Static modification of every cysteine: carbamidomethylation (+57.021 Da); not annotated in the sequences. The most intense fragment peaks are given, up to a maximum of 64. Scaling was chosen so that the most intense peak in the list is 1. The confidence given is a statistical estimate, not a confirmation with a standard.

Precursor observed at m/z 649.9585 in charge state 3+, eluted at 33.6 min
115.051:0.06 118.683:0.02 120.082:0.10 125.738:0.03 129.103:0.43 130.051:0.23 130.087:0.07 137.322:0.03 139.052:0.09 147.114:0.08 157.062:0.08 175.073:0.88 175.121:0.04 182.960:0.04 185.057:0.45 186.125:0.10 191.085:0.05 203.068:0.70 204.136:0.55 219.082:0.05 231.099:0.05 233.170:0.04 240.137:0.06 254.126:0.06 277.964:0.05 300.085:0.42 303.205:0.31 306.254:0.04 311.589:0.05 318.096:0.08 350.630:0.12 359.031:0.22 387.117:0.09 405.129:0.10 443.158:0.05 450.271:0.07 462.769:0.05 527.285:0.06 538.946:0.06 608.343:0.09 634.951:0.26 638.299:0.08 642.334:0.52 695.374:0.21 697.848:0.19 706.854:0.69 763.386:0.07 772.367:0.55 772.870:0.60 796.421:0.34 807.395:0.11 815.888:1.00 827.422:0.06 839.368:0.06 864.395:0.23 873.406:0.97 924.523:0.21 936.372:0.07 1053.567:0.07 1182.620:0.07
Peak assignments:
m/z 147.114: y1 +K
m/z 204.136: y2 +G
m/z 303.205: y3 +V
m/z 450.271: y4 +F
m/z 608.343: y6 +SA
m/z 695.374: y7 +S
m/z 796.421: y8 +T
m/z 924.523: y9 +K
m/z 462.769: y9++
m/z 1053.567: y10 +E
m/z 527.285: y10++
m/z 1182.620: y11 +E
m/z 642.334: y12++ +T
m/z 706.854: y13++ +E
m/z 772.367: y14++ +M
m/z 815.888: y15++ +S
m/z 873.406: y16++ +D
m/z 203.068: b2 +DS
m/z 318.096: b3 +D
m/z 405.129: b4 +S
m/z 129.103: y1-H2O
m/z 130.087: y1-NH3
m/z 186.125: y2-H2O
m/z 697.848: y13-H2O++
m/z 864.395: y16-H2O++
m/z 185.057: b2-H2O
m/z 300.085: b3-H2O
m/z 387.117: b4-H2O
m/z 175.073: a2
m/z 191.085: internal-SM-CO
m/z 219.082: internal-SM
m/z 231.099: internal-ET
m/z 120.082: imm F
m/z 772.870: y14++ M+1
Proposed peptide: DSDSMETEEKTSSAFVGK
Est. probability: 99%
Next best: nothing close
Mods: none; Formula: C79H126N20O35S; Calculated mass: 1946.8415 Da; Source protein: 26S proteasome non-ATPase regulatory subunit 1 (PSMD1, Q99460); Residues: 293-310; Measured neutral mass: 1946.854 Da; Stretches of unproven order: D1-S2, S13-A14

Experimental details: The origin of the sample is Homo sapiens. Digest: trypsin. The spectra were recorded with HCD fragmentation.